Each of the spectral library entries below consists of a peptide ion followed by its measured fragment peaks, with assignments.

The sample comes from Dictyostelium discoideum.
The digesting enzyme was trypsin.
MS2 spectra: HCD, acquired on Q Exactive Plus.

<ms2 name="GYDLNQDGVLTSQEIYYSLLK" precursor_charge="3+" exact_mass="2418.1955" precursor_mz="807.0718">
<mz_values>129.1021 130.0864 136.0761 147.1125 159.0916 178.0536 193.0979 201.1235 210.0257 216.0988 221.0922 232.1402 258.1103 260.1974 336.1205 345.1442 421.2077 449.2022 460.3159 623.3764 660.2959 672.8582 729.3978 760.8468 786.4432 796.0715 801.0614 899.5244 945.3842 962.4223 986.5144 1028.5729 1075.5031 1156.6232 1243.6666 1244.6616 1344.6912 1501.4833 1971.2921 2235.8645</mz_values>
<intensity_values>13 12 100 36 13 19 85 30 17 11 36 15 11 39 54 13 11 13 42 53 11 18 16 15 80 12 12 48 13 37 14 49 30 17 15 17 18 12 11 11</intensity_values>
<ion>"y1-H2O" "y1-NH3" "imm(Y)" "y1" "" "" "a2" "SL internal" "" "SQ internal" "b2" "" "QE internal" "y2" "b3" "" "a4" "b4" "y4" "y5" "" "y11++" "y12++" "" "y6" "" "prec-H2O+++" "y7" "b9-NH3" "b9" "" "y8" "b10" "y9" "y10" "y10 M+1" "y11" "" "" ""</ion>
</ms2>
Match confidence: 0.99

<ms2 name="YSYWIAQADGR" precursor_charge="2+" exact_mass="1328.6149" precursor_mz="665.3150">
<mz_values>129.1025 136.0759 147.1129 159.0920 169.0975 173.1288 175.0871 175.1195 178.0535 183.1494 199.1805 211.1447 223.1080 227.1754 232.1404 298.2128 345.2255 350.1508 396.1561 414.2729 418.2086 419.7553 516.2632 530.9951 546.2623 551.7819 617.3007 713.3409 730.3840 757.3849 771.4018 814.3750 821.3802 870.4720 916.4635 917.4788 967.5288 1031.5211 1038.5667 1102.5574</mz_values>
<intensity_values>18 100 13 22 13 13 17 20 20 40 69 15 15 60 37 19 13 13 19 26 13 16 86 12 16 46 71 12 60 29 22 14 31 16 32 13 25 42 12 23</intensity_values>
<ion>"" "imm(Y)" "" "imm(W)" "" "" "" "y1" "" "" "" "" "a2" "" "y2" "" "" "" "b3-H2O" "" "y4" "" "" "" "y5" "" "y6" "" "y7" "" "" "" "" "" "y8" "" "" "" "" ""</ion>
</ms2>
Match confidence: 0.99

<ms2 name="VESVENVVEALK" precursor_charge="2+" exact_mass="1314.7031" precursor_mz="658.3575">
<mz_values>129.1023 130.0650 130.0858 136.0757 147.1129 159.0918 159.1120 173.1284 175.1191 178.0534 183.1127 183.1495 187.1070 201.0870 201.1235 210.0253 213.0872 229.1185 260.1967 296.1602 298.1401 316.1514 331.2351 397.2093 429.1989 445.1742 460.2789 544.2449 559.3476 573.3228 649.3529 772.3675 773.3922 775.3845 871.4451 888.4732 901.5038 1000.5714 1003.5001 1087.6046</mz_values>
<intensity_values>34 15 18 29 43 66 34 17 15 46 8 8 13 14 100 35 22 93 8 13 30 54 14 7 18 23 20 8 25 28 22 43 17 27 7 7 38 13 19 75</intensity_values>
<ion>"y1-H2O" "" "y1-NH3" "" "y1" "" "SV-CO internal" "" "" "" "" "" "SV internal" "EA internal" "a2" "" "" "b2" "y2" "" "b3-H2O" "b3" "y3" "b4-H2O" "" "" "y4" "" "y5" "" "prec-H2O++" "" "" "" "" "" "y8" "y9" "" "y10"</ion>
</ms2>
Match confidence: 0.99

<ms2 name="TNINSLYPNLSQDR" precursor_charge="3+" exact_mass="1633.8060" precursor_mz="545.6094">
<mz_values>129.1023 136.0759 171.1494 175.1194 178.0536 199.1441 199.1806 212.1031 216.0979 227.1757 277.9730 297.1561 315.1667 338.0185 368.9820 406.6995 410.9954 415.2119 418.2060 496.7437 502.0029 505.2365 530.2566 567.2961 567.7990 570.3023 618.3208 625.3291 626.3167 643.3407 713.4169 717.8772 720.8836 732.3633 789.3842 806.4083 812.3918 829.4168 864.4471 1139.5992</mz_values>
<intensity_values>12 100 35 35 12 20 23 33 35 12 20 9 10 13 22 15 9 94 14 14 10 54 10 9 11 18 28 12 12 21 9 20 48 29 12 17 18 67 22 10</intensity_values>
<ion>"" "imm(Y)" "" "y1" "" "" "" "PN internal" "b2" "" "" "INS-H2O internal" "INS internal" "" "" "y7-NH3++" "" "y7++" "y3" "y8++" "" "y4" "b5" "" "" "" "y5" "b6-H2O" "b6-NH3" "b6" "" "" "" "y6" "b7-NH3" "b7" "y7-NH3" "y7" "" ""</ion>
</ms2>
Match confidence: 0.99

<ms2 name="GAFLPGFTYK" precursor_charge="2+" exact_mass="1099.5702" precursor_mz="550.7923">
<mz_values>129.0662 129.1026 130.0867 133.0650 136.0759 147.1131 155.0815 171.1495 175.1192 178.0537 196.1440 197.1290 199.1446 210.0249 214.1553 231.1129 233.1648 239.0947 260.1973 261.1593 276.1344 302.1490 310.1761 319.1721 356.6869 361.2235 385.1879 389.2169 411.2234 486.2681 529.2516 576.3018 599.3544 615.3154 684.4380 712.3624 726.8831 813.4816 825.4522 841.4790</mz_values>
<intensity_values>6 18 15 11 16 23 10 15 12 11 6 8 6 6 8 15 12 6 14 5 64 9 6 6 8 13 11 13 7 8 6 9 13 5 7 100 18 12 13 27</intensity_values>
<ion>"b2" "y1-H2O" "y1-NH3" "" "imm(Y)" "y1" "PG internal" "" "" "" "" "" "" "" "" "" "FL-CO internal" "" "" "FL internal" "b3" "PGF internal" "y2" "" "y6++" "a4" "" "b4" "y3" "b5" "" "" "" "y5" "" "y6" "" "" "y7" ""</ion>
</ms2>
Match confidence: 0.99